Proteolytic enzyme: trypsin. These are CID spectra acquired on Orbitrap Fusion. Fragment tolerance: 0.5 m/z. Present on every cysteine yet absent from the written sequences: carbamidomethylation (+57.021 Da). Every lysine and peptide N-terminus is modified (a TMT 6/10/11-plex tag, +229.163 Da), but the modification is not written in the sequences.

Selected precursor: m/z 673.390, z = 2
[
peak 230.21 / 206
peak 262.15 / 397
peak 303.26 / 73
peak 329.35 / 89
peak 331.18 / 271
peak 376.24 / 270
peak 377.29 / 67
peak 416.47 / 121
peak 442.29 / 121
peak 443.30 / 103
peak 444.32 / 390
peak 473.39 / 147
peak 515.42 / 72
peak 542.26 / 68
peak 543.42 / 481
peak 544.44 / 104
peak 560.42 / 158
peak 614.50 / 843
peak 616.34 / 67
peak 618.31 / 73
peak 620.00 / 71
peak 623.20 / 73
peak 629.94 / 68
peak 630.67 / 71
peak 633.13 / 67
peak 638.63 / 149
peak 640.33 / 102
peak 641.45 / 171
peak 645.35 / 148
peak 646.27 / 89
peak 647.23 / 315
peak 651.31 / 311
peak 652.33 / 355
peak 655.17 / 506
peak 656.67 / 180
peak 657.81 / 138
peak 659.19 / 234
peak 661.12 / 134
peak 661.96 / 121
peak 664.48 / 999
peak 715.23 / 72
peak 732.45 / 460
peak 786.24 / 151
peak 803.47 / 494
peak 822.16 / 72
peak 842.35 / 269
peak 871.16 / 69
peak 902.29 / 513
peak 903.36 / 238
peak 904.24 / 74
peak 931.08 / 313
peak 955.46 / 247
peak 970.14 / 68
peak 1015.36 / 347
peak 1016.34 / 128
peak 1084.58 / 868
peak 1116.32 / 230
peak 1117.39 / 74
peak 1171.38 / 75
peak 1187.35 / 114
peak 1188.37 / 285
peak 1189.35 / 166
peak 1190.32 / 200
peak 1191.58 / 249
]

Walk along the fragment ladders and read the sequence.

Given a precursor m/z of 673.390 and a charge of 2+, the neutral mass equals 1344.765 Da.

y ladder from the C-terminus, baseline water + proton = 19.018:
y2 262.15: +243.13 = perhaps D + Q, or E + N, or G + W, or R + S (order unknown)
y(n) 732.45: +470.30 = perhaps K(+229.16) + L/I (order unknown)
y(n) 803.47: +71.02 = A
y(n) 902.29: +98.82 = V
y(n) 1015.36: +113.07 = L/I
From the last y ion up to MH+: 330.41 = T with the terminal +229.16

With a proton (1.007) as the starting point, the b ladder from the N-terminus reads:
b1 331.18: +330.17 = T with the terminal +229.16
b2 444.32: +113.14 = L/I
b3 543.42: +99.10 = V
b4 614.50: +71.08 = A
b6 842.35: +227.85 = perhaps D + L/I, or E + V, or M + P, or N + N (order unknown)
b7 955.46: +113.11 = L/I
b8 1084.58: +129.12 = E
(MH+ - H2O) less the final b ion: 243.18 = perhaps D + Q, or E + N, or G + W, or R + S (order unknown)

That gives TLVA[227.85]LE[243.13]; these steps do not settle the rest. I and L are not distinguished.

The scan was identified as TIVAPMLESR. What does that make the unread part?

- PM: calculated 228.093, observed 227.85
- SR: calculated 243.133, observed 243.13
Whole peptide: calculated 1344.764 Da, measured 1344.765.

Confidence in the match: 99%
Marked peaks: 262.15 (y2), 303.26 (a1), 331.18 (b1), 416.47 (a2), 444.32 (b2), 515.42 (a3), 543.42 (b3), 544.44 (b3 M+1), 614.50 (b4), 618.31 (y5-17), 664.48 (prec-18^2), 715.23 (y6-17), 732.45 (y6), 803.47 (y7), 842.35 (b6), 902.29 (y8), 903.36 (y8 M+1), 955.46 (b7), 1015.36 (y9), 1016.34 (y9 M+1), 1084.58 (b8)